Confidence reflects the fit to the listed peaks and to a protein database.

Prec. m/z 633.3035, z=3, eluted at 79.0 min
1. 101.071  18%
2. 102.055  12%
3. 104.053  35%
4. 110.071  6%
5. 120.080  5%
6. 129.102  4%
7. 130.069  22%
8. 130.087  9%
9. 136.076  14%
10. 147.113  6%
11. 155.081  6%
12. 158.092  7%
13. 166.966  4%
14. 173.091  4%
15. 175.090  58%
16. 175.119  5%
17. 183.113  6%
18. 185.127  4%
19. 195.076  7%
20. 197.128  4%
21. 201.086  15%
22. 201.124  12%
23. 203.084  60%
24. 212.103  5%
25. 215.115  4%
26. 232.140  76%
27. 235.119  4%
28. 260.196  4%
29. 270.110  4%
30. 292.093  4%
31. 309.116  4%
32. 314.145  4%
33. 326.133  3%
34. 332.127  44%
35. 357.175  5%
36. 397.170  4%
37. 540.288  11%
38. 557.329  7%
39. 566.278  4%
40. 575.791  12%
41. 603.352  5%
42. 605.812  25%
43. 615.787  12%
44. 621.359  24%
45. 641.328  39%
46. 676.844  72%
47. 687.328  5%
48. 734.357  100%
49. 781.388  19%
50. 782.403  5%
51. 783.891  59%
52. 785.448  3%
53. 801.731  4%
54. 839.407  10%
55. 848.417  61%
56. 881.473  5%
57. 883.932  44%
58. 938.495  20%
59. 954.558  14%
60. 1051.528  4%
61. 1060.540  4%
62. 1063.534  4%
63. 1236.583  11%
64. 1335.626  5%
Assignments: 734.36 [y14++], 232.14 [y2], 676.84 [y13++], 848.42 [y16++], 203.08 [b2], 783.89 [y15++], 175.09 [a2], 332.13 [b3], 883.93 [y17++], 641.33 [y12++], 104.05 [Imm-M], 605.81 [y11++], 781.39 [y7], 201.09 [int. AE], 102.06 [Imm-E], 201.12 [int. SI], 540.29 [y10++], 839.41 [y16-H2O++], 158.09 [y1-NH3], 110.07 [Imm-H], 183.11 [int. SI-H2O], 357.18 [int. VDAA], 175.12 [y1], 215.12 [y2-NH3], 173.09 [int. AE-CO], 235.12 [int. PH]
Ranked matches: {"MAEVDAAMAARPHSIDGR": "high, 99%"}
Elemental formula: C77H128N26O26S2; Calculated mass: 1896.8935 Da; Precursor mass error: -2.5 ppm; Share of listed intensity explained: 74%; Species: Homo sapiens; Neutral mass: 1896.889 Da; Order not fixed by the main ion series: A9-R11, P12-D16

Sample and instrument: This sample is of Homo sapiens origin. Sample details: material: cultured cells; method: SILAC triplex (light, medium, heavy), Q Exactive HCD DDA; mixed cell types: embryonic stem cells, embryonic stem cell-derived MSC, bone marrow-derived MSC; extract: chromatin-bound protein fraction; fraction: 5. Precursors were fragmented using HCD.